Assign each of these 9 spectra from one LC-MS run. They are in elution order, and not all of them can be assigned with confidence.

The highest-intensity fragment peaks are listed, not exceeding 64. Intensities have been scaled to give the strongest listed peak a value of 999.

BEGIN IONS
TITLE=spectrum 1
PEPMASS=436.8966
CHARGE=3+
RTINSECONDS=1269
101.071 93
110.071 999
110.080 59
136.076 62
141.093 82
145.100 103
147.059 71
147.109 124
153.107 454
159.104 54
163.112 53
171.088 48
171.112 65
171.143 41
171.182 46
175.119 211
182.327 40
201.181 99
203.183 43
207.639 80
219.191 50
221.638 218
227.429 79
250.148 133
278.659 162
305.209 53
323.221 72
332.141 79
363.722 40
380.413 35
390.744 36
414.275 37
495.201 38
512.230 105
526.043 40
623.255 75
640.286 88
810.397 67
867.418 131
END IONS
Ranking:
1) [+304.2054]-HGGLQYC[+71.0371]R [75%]
Measured neutral mass: 1307.668 Da
Explained peaks:
- imm(Q), 101.071
- imm(H), 110.071
- imm(Y), 136.076
- internal GL, 171.112
- y1, 175.119
- b1^2, 221.638
- b2^2, 250.148
- b3^2, 278.659
- y2-NH3, 332.141
- a1, 414.275
- y3-NH3, 495.201
- y3, 512.230
- y4-NH3, 623.255
- y4, 640.286
- y6, 810.397
- y7, 867.418

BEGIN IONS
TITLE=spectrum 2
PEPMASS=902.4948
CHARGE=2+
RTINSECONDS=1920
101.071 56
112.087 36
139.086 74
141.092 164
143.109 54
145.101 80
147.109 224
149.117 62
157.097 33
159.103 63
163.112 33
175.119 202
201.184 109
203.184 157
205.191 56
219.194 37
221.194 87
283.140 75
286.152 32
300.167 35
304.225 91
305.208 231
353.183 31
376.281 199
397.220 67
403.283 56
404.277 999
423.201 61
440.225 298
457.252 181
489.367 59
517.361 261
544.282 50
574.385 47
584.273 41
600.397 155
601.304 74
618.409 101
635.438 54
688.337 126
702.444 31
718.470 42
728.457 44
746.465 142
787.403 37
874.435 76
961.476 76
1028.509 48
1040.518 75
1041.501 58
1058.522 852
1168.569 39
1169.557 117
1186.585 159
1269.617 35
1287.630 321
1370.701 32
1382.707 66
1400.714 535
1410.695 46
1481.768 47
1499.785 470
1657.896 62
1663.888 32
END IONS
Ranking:
1) [+304.2054]-VLTQPSSVSGSPGQR [99%]
Protein match: Ig-like domain-containing protein (A0A452E9L8) | Measured neutral mass: 1802.975 Da | Stretches of unproven order: P12-Q14
Explained peaks:
- imm(Q), 101.071
- imm(R-NH3), 112.087
- y1, 175.119
- internal PGQ, 283.140
- y2-NH3, 286.152
- a1, 376.281
- b1, 404.277
- y4-NH3, 440.225
- y4, 457.252
- a2, 489.367
- b2, 517.361
- y5, 544.282
- y6-NH3, 584.273
- b3-H2O, 600.397
- y6, 601.304
- b3, 618.409
- y7, 688.337
- a4, 718.470
- b4-H2O, 728.457
- b4, 746.465
- y8, 787.403
- y9, 874.435
- y10, 961.476
- y11-H2O, 1040.518
- y11-NH3, 1041.501
- y11, 1058.522
- y12-H2O, 1168.569
- y12-NH3, 1169.557
- y12, 1186.585
- y13-H2O, 1269.617
- y13, 1287.630
- y14-H2O, 1382.707
- y14, 1400.714

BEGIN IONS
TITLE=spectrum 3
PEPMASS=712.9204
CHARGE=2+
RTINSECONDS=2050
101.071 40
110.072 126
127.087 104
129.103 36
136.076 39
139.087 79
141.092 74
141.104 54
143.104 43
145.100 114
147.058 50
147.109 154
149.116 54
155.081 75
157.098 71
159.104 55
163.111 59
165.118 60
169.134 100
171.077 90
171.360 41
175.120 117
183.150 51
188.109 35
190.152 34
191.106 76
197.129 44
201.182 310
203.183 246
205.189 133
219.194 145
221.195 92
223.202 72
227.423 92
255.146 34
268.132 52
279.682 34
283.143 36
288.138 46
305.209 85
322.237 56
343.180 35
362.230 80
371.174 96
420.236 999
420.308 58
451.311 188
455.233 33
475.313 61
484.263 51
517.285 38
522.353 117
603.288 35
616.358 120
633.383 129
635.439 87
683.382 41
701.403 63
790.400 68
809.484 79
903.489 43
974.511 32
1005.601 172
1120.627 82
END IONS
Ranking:
1) [+304.2054]-DPVC[+71.0371]LAK[+304.2054] [90%]
Measured neutral mass: 1423.826 Da | Stretches of unproven order: none
Explained peaks:
- whole tag, 305.209
- internal PVC[+71.0371], 371.174
- b1, 420.236
- y1, 451.311
- b2, 517.285
- y2, 522.353
- b3, 616.358
- y3, 635.439
- b4, 790.400
- y4, 809.484
- b5, 903.489
- b6, 974.511
- y6, 1005.601

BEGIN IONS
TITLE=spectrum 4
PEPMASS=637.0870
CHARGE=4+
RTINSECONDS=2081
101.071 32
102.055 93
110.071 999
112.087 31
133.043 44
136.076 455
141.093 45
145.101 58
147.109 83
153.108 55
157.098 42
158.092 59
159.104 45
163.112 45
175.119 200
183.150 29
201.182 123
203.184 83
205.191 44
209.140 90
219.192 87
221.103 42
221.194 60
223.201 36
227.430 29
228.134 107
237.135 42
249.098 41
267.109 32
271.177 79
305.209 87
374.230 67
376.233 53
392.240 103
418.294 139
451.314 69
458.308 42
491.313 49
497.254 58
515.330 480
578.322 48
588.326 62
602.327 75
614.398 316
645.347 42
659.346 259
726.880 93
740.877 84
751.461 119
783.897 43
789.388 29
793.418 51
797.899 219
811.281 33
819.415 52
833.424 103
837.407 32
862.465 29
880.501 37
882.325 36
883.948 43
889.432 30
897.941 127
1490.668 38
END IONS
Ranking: unknown
Measured neutral mass: 2544.319 Da

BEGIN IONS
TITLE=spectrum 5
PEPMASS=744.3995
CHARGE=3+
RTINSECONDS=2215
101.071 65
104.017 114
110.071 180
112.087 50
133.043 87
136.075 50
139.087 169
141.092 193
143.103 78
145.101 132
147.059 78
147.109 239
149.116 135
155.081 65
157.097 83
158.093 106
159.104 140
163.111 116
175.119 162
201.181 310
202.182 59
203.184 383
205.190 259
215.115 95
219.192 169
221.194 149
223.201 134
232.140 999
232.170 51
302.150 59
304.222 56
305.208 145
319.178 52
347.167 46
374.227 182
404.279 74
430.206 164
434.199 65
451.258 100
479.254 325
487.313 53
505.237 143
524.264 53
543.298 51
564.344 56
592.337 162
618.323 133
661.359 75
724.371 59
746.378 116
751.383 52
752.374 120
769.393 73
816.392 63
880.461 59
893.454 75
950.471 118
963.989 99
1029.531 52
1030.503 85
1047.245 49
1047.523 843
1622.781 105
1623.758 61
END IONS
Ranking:
1) [+304.2054]-C[+71.0371]IC[+57.0215]K[+304.2054]PGFQLASDGR [90%]
Measured neutral mass: 2230.177 Da | Stretches of unproven order: none
Explained peaks:
- imm(Q), 101.071
- imm(R-NH3), 112.087
- imm(C(cam)), 133.043
- internal PG, 155.081
- y1-NH3, 158.093
- y1, 175.119
- y2-NH3, 215.115
- y2, 232.140
- internal PGF, 302.150
- y3, 347.167
- internal PGFQ, 430.206
- y4, 434.199
- b1, 479.254
- y5, 505.237
- y10^2, 524.264
- a2, 564.344
- b2, 592.337
- y6, 618.323
- b6-NH3^2, 661.359
- a3, 724.371
- y7, 746.378
- b3, 752.374
- y8, 893.454
- y9, 950.471
- y10-NH3, 1030.503
- y10, 1047.523

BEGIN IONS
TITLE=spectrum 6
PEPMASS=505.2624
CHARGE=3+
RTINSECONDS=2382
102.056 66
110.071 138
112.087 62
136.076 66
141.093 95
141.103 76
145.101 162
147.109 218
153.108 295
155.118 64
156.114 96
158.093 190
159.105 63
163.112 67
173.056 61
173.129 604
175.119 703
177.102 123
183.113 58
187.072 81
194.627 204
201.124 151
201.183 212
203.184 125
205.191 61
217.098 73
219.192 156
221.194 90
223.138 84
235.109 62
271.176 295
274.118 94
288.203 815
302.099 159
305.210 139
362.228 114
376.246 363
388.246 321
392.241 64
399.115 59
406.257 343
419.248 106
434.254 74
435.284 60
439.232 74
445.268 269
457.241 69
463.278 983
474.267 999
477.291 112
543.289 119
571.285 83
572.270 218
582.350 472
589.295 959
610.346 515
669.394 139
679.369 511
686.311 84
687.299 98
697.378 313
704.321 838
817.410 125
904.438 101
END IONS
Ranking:
1) [+304.2054]-TGFSLDN[+0.9840]GELR [99%]
Measured neutral mass: 1512.765 Da | Stretches of unproven order: G8-E9
Explained peaks:
- imm(E), 102.056
- imm(R-NH3), 112.087
- y1-NH3, 158.093
- internal N[+0.9840]G, 173.056
- internal SL-CO, 173.129
- y1, 175.119
- internal SL-H2O, 183.113
- internal GE, 187.072
- internal SL, 201.124
- internal FS-H2O, 217.098
- internal FS, 235.109
- y2-NH3, 271.176
- y2, 288.203
- internal N[+0.9840]GE, 302.099
- whole tag, 305.210
- b1, 406.257
- a2, 435.284
- b2-H2O, 445.268
- y4-NH3, 457.241
- b2, 463.278
- y4, 474.267
- y5-H2O, 571.285
- y5-NH3, 572.270
- a3, 582.350
- y5, 589.295
- b3, 610.346
- b4-H2O, 679.369
- y6-H2O, 686.311
- y6-NH3, 687.299
- b4, 697.378
- y6, 704.321
- y7, 817.410
- y8, 904.438

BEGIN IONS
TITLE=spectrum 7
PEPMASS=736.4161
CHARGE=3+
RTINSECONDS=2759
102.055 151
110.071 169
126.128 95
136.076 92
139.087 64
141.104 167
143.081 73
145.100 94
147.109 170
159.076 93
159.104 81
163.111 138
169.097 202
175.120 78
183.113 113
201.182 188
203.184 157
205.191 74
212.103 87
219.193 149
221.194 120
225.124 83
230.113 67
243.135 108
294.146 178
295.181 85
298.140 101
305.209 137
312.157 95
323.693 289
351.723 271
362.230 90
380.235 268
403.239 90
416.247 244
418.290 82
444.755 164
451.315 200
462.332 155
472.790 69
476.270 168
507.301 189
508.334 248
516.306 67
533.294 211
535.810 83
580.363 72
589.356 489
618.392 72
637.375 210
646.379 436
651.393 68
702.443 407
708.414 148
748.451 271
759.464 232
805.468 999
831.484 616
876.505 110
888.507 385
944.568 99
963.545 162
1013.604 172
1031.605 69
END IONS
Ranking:
1) [+304.2054]-GNLLELSAAASAPAE[+57.0215]K[+304.2054] [75%]
Measured neutral mass: 2206.226 Da
Explained peaks:
- imm(E), 102.055
- internal SAA-H2O, 212.103
- internal SAA, 230.113
- whole tag, 305.209
- b1, 362.230
- y4^2, 403.239
- y1, 451.315
- b2, 476.270
- b3, 589.356
- y2, 637.375
- b4, 702.443
- y3, 708.414
- y4, 805.468
- b5, 831.484
- y5, 876.505
- b6, 944.568
- y6, 963.545
- b7-H2O, 1013.604
- b7, 1031.605

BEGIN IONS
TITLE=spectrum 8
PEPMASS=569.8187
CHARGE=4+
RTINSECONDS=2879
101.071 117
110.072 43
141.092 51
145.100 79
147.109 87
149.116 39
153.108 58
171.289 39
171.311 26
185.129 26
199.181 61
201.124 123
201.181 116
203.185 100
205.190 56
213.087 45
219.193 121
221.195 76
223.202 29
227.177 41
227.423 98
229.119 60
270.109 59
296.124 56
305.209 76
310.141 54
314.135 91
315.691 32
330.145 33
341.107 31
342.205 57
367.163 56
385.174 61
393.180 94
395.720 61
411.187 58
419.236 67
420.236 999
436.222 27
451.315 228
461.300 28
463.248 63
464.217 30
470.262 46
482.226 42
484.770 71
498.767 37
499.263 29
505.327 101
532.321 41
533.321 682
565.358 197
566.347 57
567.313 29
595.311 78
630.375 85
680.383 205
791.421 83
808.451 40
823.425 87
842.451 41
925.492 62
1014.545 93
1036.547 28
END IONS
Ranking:
1) [+304.2054]-DLPPDTALLDLQN[+0.9840]NK[+304.2054] [90%]
2) [+304.2054]-DLPPDTALLDLQNN[+0.9840]K[+304.2054] [5%]
The site of the modification is ambiguous.
Measured neutral mass: 2275.246 Da | Stretches of unproven order: P4-D5, T6-A7, D10-L11
Explained peaks for the first candidate:
- imm(Q), 101.071
- internal AL, 185.129
- internal LD-CO, 201.124
- internal PD, 213.087
- internal LD, 229.119
- internal PDT-H2O, 296.124
- whole tag, 305.209
- internal PPD, 310.141
- internal PDT, 314.135
- internal PPDT, 411.187
- b1, 420.236
- y1, 451.315
- a2, 505.327
- b2, 533.321
- y2, 565.358
- b3, 630.375
- y3, 680.383
- y4-NH3, 791.421
- y4, 808.451
- b5, 842.451
- b6-H2O, 925.492
- b7, 1014.545
- y6, 1036.547

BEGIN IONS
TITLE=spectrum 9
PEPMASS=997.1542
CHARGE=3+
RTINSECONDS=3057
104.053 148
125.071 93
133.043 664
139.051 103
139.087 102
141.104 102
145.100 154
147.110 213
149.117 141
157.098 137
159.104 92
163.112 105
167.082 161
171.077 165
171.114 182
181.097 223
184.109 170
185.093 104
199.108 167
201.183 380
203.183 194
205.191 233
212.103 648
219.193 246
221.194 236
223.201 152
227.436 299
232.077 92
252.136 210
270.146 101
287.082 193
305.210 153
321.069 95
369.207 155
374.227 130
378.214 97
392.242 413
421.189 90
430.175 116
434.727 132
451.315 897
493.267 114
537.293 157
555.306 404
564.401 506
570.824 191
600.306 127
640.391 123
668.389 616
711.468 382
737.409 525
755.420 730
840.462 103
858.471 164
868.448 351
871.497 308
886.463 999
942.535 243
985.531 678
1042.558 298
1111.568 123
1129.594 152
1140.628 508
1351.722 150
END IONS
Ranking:
1) [+304.2054]-SYLSMVGSC[+57.0215]C[+57.0215]TSPNPTAC[+57.0215]FLK[+304.2054] as its M+1 isotope [98%]
Protein match: Vitamin D-binding protein (GC, A0A8C2RP84) | Measured neutral mass: 2988.441 Da (M+1 peak) | Stretches of unproven order: C9-S12, P13-N14, P15-T16
Explained peaks:
- imm(M), 104.053
- imm(C(cam)), 133.043
- internal VG, 157.098
- internal SP-H2O, 167.082
- internal PT-CO, 171.114
- internal PT-H2O, 181.097
- internal PN-CO, 184.109
- internal SP, 185.093
- internal PT, 199.108
- internal PN, 212.103
- internal PTA, 270.146
- whole tag, 305.210
- internal C[+57.0215]C[+57.0215], 321.069
- b1, 392.242
- internal C[+57.0215]FL, 421.189
- internal PTAC[+57.0215], 430.175
- y1, 451.315
- b2-H2O, 537.293
- b2, 555.306
- y2, 564.401
- y7^2, 570.824
- a3, 640.391
- b3, 668.389
- y3, 711.468
- b4-H2O, 737.409
- b4, 755.420
- a5, 858.471
- b5-H2O, 868.448
- y4, 871.497
- b5, 886.463
- y5, 942.535
- b6, 985.531
- b7, 1042.558
- b8-H2O, 1111.568
- b8, 1129.594
- y7, 1140.628
- y9, 1351.722

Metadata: In terms of species, the sample is from Capra hircus. Conditions of this sample: strain: Anhui white goat; material: ovary; itraq mix: prepubertal and pubertal ovaries. Proteolysis: trypsin. Note that the instrument was Q Exactive HF.